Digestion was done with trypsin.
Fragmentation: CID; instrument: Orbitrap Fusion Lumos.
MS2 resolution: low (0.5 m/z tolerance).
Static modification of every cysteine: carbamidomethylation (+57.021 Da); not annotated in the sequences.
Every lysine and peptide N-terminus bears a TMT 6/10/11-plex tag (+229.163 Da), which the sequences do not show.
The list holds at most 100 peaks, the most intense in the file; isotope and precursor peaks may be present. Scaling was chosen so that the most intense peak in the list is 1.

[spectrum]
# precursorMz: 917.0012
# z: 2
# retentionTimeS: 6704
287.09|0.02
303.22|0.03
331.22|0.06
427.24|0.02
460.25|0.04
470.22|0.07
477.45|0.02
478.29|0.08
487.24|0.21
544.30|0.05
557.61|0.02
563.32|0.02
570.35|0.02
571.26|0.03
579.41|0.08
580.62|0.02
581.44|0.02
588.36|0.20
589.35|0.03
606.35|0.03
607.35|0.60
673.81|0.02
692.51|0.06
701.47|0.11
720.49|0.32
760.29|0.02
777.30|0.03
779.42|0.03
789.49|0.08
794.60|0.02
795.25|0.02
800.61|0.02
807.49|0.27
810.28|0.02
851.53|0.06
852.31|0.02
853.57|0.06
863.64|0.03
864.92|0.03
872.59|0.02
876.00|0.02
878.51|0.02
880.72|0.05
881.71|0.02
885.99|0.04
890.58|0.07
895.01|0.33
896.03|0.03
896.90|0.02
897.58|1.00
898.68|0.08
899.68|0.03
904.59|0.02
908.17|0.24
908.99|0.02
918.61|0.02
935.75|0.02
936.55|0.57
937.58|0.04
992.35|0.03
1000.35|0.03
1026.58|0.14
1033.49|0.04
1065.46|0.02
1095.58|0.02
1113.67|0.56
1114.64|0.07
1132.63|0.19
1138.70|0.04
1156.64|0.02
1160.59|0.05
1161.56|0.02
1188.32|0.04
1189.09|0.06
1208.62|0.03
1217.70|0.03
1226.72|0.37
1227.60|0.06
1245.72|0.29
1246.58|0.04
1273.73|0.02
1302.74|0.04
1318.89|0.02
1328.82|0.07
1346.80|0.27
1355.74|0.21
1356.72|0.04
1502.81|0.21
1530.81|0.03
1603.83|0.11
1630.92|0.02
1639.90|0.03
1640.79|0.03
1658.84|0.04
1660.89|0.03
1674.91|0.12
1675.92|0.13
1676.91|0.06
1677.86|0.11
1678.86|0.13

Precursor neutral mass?
The m/z less the proton mass (1.00728), all multiplied by 2, is 1831.988 Da.

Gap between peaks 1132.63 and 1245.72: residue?
The residue mass of leucine or isoleucine (L/I) is 113.08, which matches the gap of 113.09.

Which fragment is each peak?
y(4) = 487.24, y(5) = 588.36, y(6) = 701.47, y(7) = 800.61, y(8) = 897.58, y(9) = 1026.58, y(10) = 1113.67, y(11) = 1226.72, y(12) = 1355.74, y(13) = 1502.81, b(1) = 331.22, b(2) = 478.29, b(3) = 607.35, b(4) = 720.49, b(5) = 807.49, b(6) = 936.55, b(7) = 1033.49, b(8) = 1132.63, b(9) = 1245.72, b(10) = 1346.80, b(12) = 1530.81, b(13) = 1658.84, y(4)-NH3 = 470.22, y(5)-H2O = 570.35, y(5)-NH3 = 571.26, y(10)-H2O = 1095.58, y(11)-H2O = 1208.62, b(2)-H2O = 460.25, b(5)-H2O = 789.49, b(10)-H2O = 1328.82, a(3) = 579.41, a(4) = 692.51, a(5) = 779.42, a(9) = 1217.70, a(10) = 1318.89, parent-H2O²⁺ = 908.17, y(8)+i = 898.68, b(6)+i = 937.58, y(11)+i = 1227.60, b(9)+i = 1246.58, y(12)+i = 1356.72

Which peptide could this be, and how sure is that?
1. TFEISEPVITPSQR [99%]

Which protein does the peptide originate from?
Non-structural maintenance of chromosomes element 4 homolog A (NSMCE4A, Q9NXX6), residues 366 to 379.

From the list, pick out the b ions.
b1, b2, b3, b4, b5, b6, b7, b8, b9, b10, b12 and b13.